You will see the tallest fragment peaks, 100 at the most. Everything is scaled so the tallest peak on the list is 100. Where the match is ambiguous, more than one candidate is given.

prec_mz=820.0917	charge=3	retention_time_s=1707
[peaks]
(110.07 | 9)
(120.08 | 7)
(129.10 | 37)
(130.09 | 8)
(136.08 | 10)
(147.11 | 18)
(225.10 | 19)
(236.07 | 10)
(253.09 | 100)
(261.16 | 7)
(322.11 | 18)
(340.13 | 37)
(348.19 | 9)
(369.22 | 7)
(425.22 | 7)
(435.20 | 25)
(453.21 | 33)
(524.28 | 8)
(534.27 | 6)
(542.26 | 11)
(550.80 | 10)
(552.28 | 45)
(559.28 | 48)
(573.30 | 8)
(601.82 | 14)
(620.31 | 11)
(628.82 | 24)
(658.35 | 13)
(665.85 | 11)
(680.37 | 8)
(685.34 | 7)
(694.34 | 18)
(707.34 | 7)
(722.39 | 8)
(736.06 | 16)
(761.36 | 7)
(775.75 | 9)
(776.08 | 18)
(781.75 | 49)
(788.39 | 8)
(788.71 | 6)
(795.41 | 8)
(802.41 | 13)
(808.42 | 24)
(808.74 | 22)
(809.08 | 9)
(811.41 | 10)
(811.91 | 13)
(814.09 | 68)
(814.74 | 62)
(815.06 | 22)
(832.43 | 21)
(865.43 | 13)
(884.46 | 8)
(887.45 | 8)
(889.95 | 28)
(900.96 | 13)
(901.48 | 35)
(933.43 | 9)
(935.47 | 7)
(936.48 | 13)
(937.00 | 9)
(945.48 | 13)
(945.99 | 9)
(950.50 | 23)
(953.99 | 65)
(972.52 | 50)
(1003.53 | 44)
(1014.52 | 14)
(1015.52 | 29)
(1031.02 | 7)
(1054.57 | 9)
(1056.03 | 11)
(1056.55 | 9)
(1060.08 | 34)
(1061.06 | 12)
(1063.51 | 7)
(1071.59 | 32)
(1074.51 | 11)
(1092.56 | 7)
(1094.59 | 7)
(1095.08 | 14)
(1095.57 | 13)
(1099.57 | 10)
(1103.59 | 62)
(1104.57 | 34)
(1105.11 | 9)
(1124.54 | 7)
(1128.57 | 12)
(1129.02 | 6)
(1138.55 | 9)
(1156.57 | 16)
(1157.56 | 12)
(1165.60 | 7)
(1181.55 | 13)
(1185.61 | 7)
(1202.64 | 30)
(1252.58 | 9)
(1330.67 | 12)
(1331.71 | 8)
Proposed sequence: DHSLVKDGYLQMVASRVPNSNK
Confidence in the match: secure, 99%
PTMs: none | Formula: C105H172N32O34S | Calculated mass: 2457.2434 Da | Explained intensity: 69% | Cleavages seen: 18 of 21 | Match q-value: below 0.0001 | From protein: Beta-agarase (Celly_0445, F0R9F8) | Position in protein: 111-132 | Measured neutral mass: 2457.253 Da | Residues the ladder does not order: G8-Y9, S15-R16, P18-N19
Assignments: [(110.07, "immonium H"), (129.10, "y1-H2O"), (130.09, "y1-NH3"), (136.08, "immonium Y"), (147.11, "y1"), (225.10, "a2"), (253.09, "b2"), (261.16, "y2"), (322.11, "b3-H2O"), (340.13, "b3"), (348.19, "y3"), (425.22, "a4"), (435.20, "b4-H2O"), (453.21, "b4"), (524.28, "a5"), (534.27, "b5-H2O"), (542.26, "y5-NH3"), (552.28, "b5"), (559.28, "y5"), (601.82, "y11^2"), (620.31, "b11-NH3^2"), (628.82, "b11^2"), (658.35, "y6"), (665.85, "y12^2"), (680.37, "b6"), (685.34, "b12-H2O^2"), (694.34, "b12^2"), (722.39, "y13^2"), (736.06, "y20^3"), (781.75, "y21^3"), (795.41, "b7"), (814.09, "p-H2O^3"), (832.43, "y15^2"), (884.46, "y8-NH3"), (889.95, "y16^2"), (900.96, "b16^2"), (901.48, "y8"), (945.48, "y17-NH3^2"), (950.50, "b17^2"), (953.99, "y17^2"), (972.52, "y9"), (1003.53, "y18^2"), (1054.57, "y10-NH3"), (1056.03, "b19^2"), (1060.08, "y19^2"), (1071.59, "y10"), (1094.59, "y20-H2O^2"), (1095.08, "y20-NH3^2"), (1099.57, "b20^2"), (1103.59, "y20^2"), (1128.57, "b10"), (1156.57, "b21^2"), (1185.61, "y11-NH3"), (1202.64, "y11")]

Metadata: The study covers Cellulophaga lytica and Pseudosulfitobacter pseudonitzschiae. The proteins had been digested by trypsin. MS2 spectra: HCD, acquired on Orbitrap Exploris 480.